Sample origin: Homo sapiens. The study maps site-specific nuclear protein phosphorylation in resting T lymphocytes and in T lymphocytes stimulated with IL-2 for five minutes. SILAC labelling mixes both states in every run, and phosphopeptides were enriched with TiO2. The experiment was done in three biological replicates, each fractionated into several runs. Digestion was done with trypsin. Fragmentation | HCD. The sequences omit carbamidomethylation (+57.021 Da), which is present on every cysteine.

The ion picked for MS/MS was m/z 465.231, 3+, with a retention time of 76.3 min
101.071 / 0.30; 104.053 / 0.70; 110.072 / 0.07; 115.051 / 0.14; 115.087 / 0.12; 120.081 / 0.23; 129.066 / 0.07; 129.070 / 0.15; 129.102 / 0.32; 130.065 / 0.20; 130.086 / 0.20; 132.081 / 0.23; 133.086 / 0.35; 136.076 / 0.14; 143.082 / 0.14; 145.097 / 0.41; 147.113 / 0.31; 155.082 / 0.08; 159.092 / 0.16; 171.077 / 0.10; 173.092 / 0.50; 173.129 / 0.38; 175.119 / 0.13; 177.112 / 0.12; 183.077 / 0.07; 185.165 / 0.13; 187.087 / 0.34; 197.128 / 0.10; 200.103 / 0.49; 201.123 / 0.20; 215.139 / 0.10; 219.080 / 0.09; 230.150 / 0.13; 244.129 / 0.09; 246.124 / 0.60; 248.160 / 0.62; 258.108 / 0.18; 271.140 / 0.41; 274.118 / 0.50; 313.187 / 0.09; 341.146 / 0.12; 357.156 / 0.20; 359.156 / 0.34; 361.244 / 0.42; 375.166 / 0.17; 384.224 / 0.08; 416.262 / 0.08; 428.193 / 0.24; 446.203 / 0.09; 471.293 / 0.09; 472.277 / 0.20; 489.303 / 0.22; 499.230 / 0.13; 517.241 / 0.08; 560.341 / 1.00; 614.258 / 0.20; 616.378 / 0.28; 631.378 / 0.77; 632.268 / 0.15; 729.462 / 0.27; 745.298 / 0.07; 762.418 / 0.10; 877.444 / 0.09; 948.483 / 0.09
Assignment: SWTAADMAAQITK
P(correct): 0.99
Could also be: -
PTMs: none; Formula: C60H96N16O20S; Bonds covered: 11 of 12; Order taken from the database: S1-W2
Matched peaks:
  147.113 y1
  248.160 y2
  361.244 y3
  489.303 y4
  560.341 y5
  631.378 y6
  762.418 y7
  877.444 y8
  948.483 y9
  274.118 b2
  375.166 b3
  446.203 b4
  517.241 b5
  632.268 b6
  129.102 y1-18
  130.086 y1-17
  230.150 y2-18
  471.293 y4-18
  472.277 y4-17
  357.156 b3-18
  428.193 b4-18
  499.230 b5-18
  614.258 b6-18
  745.298 b7-18
  246.124 a2
  115.087 internal AA-28
  143.082 internal AA
  145.097 internal TA-28
  155.082 internal TA-18
  173.092 internal TA
  197.128 internal IT-18
  200.103 internal AQ
  215.139 internal IT
  244.129 internal TAA
  258.108 internal AAD
  271.140 internal AAQ
  313.187 internal AQI
  359.156 internal TAAD
  384.224 internal AAQI
  101.071 Q immonium
  104.053 M immonium
  159.092 W immonium